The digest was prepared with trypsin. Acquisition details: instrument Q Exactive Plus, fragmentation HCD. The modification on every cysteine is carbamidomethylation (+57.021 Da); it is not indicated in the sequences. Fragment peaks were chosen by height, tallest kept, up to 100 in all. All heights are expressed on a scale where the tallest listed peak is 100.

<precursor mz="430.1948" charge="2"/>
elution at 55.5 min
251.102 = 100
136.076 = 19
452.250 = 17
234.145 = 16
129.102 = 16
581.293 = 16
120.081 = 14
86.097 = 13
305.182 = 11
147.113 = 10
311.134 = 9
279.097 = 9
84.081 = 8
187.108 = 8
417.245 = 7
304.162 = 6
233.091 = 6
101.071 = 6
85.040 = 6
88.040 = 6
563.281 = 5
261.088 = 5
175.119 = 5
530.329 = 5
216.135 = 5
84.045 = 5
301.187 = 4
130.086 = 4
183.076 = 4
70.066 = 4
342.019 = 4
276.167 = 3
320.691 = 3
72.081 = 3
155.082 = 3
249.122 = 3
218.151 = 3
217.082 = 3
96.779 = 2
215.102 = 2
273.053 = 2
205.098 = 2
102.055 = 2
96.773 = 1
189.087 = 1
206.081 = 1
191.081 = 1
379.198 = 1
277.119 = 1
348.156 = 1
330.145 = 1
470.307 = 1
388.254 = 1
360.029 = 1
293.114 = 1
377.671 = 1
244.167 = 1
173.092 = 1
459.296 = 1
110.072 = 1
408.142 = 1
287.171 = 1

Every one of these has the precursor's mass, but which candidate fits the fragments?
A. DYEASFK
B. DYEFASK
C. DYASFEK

Answer: B

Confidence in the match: 0.99
Peak identities: 84.05 = immonium E-H2O; 84.08 = immonium K-NH3; 88.04 = a1; 102.06 = immonium E; 120.08 = immonium F; 129.10 = y1-H2O; 130.09 = y1-NH3; 136.08 = immonium Y; 147.11 = y1; 216.14 = y2-H2O; 234.15 = y2; 249.12 = int EF-CO; 251.10 = a2; 261.09 = b2-H2O; 277.12 = int EF; 279.10 = b2; 287.17 = y3-H2O; 293.11 = int YE; 305.18 = y3; 330.15 = int EFA-H2O; 348.16 = int EFA; 408.14 = b3; 452.25 = y4; 563.28 = y5-H2O; 581.29 = y5